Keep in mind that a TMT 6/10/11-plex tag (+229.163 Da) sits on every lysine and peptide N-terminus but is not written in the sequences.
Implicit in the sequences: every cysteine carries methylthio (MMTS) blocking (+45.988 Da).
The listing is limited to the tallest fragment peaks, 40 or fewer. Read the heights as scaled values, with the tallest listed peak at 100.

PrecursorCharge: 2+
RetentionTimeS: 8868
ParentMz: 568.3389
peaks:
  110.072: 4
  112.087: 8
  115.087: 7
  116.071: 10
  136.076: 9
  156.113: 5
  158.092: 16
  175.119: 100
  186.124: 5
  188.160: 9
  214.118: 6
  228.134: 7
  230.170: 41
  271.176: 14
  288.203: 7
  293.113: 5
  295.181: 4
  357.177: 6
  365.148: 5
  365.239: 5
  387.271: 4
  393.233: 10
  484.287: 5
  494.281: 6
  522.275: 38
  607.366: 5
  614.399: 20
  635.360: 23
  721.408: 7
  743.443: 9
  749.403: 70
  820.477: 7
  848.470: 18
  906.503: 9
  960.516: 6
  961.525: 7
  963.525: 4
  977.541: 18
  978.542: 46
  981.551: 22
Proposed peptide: YEINVLR
P(correct): 99%
Close rivals: none
Calculated monoisotopic mass: 1134.6600 Da
Intensity explained: 73%
Bonds covered: 6 of 6
Order not shown by the fragments: none
Peak annotations:
y1 175.12
b4 749.40
intact tag 230.17
b2 522.28
b3 635.36
y5 614.40
b5 848.47
y1-17 158.09
y2-17 271.18
b1 393.23
y6 743.44
imm Y 136.08
imm R-17 112.09
y2 288.20
a5 820.48
a4 721.41
IN internal 228.13
a2 494.28
EIN internal 357.18
NV internal 214.12
NV-28 internal 186.12
a3 607.37
a1 365.24
y4-17 484.29
y3 387.27

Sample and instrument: Derived from Oryctolagus cuniculus. Experimental condition: strain: New Zealand White; material: left ventricular myocardium; tmt channels: daunorubicin-treated and saline control, 3 animals each. Protease: trypsin. MS instrument: Q Exactive | fragmentation: HCD.